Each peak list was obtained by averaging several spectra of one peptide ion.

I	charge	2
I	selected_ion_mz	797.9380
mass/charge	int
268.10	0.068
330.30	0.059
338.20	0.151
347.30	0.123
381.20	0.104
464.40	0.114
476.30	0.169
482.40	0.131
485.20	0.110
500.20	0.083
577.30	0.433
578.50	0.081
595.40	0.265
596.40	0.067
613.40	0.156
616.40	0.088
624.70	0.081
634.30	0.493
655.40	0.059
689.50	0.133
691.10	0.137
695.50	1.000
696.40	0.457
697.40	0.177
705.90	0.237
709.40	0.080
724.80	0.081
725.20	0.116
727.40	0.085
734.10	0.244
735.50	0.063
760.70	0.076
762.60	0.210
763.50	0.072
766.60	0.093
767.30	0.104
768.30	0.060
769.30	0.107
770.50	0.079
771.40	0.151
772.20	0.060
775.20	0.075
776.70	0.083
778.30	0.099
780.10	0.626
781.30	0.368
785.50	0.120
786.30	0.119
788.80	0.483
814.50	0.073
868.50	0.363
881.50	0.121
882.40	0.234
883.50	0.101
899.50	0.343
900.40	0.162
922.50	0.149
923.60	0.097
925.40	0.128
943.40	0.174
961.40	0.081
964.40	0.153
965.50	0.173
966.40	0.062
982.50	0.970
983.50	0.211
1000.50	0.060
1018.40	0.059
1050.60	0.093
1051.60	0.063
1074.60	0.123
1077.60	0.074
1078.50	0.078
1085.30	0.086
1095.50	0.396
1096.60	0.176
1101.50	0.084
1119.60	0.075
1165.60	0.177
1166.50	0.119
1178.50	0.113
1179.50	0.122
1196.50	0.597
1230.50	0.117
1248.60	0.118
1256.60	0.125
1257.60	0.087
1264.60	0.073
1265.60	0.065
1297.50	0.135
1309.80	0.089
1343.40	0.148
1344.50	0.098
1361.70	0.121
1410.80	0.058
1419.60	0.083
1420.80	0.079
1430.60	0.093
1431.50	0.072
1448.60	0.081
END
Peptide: AITITINSFGTELSK, very high
PTMs: none | Backbone bonds with an ion: 14 of 14 | Protein match: V-type proton ATPase subunit d (vma6, O13753) | Order not fixed by the main ion series: none
Peak labels: b3-H2O+ = 268.10, y3-NH3+ = 330.30, y3+ = 347.30, b4-H2O+ = 381.20, y4+ = 476.30, b5+ = 500.20, y5+ = 577.30, b6-H2O+ = 595.40, b6-H2O+ isotope = 596.40, b6+ = 613.40, y6+ = 634.30, y12++ = 655.40, y13++ = 705.90, b7-H2O+ = 709.40, b7+ = 727.40, y14++ = 762.60, precursor-H2O++ = 788.80, b8+ = 814.50, y8+ = 868.50, b9-H2O+ = 943.40, b9+ = 961.40, y9-H2O+ = 964.40, y9+ = 982.50, y9+ isotope = 983.50, b10-H2O+ = 1000.50, b10+ = 1018.40, y10-H2O+ = 1077.60, y10-NH3+ = 1078.50, y10+ = 1095.50, y10+ isotope = 1096.60, b11-H2O+ = 1101.50, b11+ = 1119.60, y11+ = 1196.50, b12+ = 1248.60, y12+ = 1309.80, b13+ = 1361.70, y13+ = 1410.80, b14+ = 1448.60

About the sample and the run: The material is from Schizosaccharomyces pombe. Fragmentation used: CID. The fragment scans are low resolution (about ±0.5 m/z).